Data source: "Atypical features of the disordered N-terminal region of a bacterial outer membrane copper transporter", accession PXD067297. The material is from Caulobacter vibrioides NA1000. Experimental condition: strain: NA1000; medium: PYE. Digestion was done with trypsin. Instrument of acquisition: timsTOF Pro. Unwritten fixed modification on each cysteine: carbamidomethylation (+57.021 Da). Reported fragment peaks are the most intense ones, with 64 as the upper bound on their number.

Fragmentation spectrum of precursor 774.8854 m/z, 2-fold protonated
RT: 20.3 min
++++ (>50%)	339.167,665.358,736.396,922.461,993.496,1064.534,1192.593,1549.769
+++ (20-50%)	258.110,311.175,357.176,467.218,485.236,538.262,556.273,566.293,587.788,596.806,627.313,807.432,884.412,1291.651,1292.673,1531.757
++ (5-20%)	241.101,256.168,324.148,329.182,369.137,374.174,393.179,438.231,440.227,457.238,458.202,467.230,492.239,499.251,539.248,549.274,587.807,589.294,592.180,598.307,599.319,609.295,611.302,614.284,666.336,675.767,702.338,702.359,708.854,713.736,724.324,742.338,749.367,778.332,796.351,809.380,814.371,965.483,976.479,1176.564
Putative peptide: EQVQAADAAVQQYK - confident
PTMs: none
Formula: C66H105N19O24
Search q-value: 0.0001
Protein match: non-specific protein-tyrosine kinase (CCNA_00163, A0A0H3C4L4)
Residues the ladder does not order: E1-Q2, Q12-K14
Annotated peaks: y10+ 1064.534; y8+ 922.461; y11+ 1192.593; y9+ 993.496; y6+ 736.396; b3-H2O+ 339.167; y5+ 665.358; b5+ 556.273; b2+ 258.110; y7+ 807.432; b4+ 485.236; y4+ 566.293; b5-H2O+ 538.262; y11++ 596.806; y12+ 1291.651; y11-H2O++ 587.788; b3+ 357.176; b9+ 884.412; b6+ 627.313; b4-H2O+ 467.230; y9-NH3+ 976.479; b6-H2O+ 609.295; a4+ 457.238; b7+ 742.338; y3+ 438.231; b7-H2O+ 724.324; b5-NH3+ 539.248; a3+ 329.182; y4-NH3+ 549.274; b8-NH3+ 796.351; b10-H2O+ 965.483